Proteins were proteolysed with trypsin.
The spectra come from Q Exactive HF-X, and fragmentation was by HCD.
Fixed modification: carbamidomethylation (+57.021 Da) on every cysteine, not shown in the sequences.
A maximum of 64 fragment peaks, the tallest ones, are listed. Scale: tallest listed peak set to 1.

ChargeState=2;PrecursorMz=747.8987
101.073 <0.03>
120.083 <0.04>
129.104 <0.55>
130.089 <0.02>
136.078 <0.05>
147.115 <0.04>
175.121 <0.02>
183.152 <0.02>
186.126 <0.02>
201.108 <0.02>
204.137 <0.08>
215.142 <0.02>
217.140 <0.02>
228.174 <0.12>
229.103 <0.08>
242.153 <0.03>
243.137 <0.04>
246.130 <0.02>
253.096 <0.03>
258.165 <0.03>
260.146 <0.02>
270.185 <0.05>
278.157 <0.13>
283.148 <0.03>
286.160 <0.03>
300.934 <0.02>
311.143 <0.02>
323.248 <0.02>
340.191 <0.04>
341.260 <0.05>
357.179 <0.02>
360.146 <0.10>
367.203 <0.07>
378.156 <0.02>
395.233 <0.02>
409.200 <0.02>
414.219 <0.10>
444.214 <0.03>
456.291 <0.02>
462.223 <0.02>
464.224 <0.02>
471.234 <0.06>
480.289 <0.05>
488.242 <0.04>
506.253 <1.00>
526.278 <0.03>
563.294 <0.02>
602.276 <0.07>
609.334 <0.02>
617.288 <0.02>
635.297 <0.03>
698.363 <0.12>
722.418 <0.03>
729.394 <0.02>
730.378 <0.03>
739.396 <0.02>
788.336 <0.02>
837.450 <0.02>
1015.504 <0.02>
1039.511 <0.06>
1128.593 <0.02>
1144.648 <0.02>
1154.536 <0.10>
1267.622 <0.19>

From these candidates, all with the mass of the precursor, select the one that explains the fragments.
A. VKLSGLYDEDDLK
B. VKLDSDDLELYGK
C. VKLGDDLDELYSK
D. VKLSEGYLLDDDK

(B)

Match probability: 0.99
Ions assigned:
129.104	y1-H2O
130.089	y1-NH3
136.078	Imm-Y
147.115	y1
186.126	y2-H2O
204.137	y2
228.174	b2
323.248	b3-H2O
341.260	b3
367.203	y3
456.291	b4
480.289	y4
609.334	y5
698.363	y12(2+)
722.418	y6
837.450	y7
1015.504	b9
1039.511	y9
1128.593	b10
1154.536	y10
1267.622	y11